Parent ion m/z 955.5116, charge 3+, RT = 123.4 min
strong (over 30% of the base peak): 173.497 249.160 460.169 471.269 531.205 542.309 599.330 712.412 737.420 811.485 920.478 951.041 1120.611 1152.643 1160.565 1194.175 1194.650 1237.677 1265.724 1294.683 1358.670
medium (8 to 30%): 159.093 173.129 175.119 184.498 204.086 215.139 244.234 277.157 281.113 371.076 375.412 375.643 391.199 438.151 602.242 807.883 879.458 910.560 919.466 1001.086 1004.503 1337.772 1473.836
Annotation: y1 = 175.12, a2 = 249.16, b2 = 277.16, b3 = 391.20, y5 = 471.27, y6 = 542.31, y7 = 599.33, y8 = 712.41, y15(2+) = 737.42, y9 = 811.49, y10 = 910.56, y20(2+) = 951.04, y23(2+) = 1120.61, y12 = 1152.64, y25(2+) = 1237.68, y13 = 1265.72, y26(2+) = 1294.68, y15 = 1473.84
Candidate: YLNSFSH(ox)VGTGIVHAINQVVLGAPAGAR
Confidence: moderate
Alternative assignments: -

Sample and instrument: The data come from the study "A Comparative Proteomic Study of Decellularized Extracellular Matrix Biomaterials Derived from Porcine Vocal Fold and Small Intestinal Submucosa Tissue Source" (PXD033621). Sampled organism(s): Sus scrofa. Digest: trypsin. Data were collected on Orbitrap Fusion.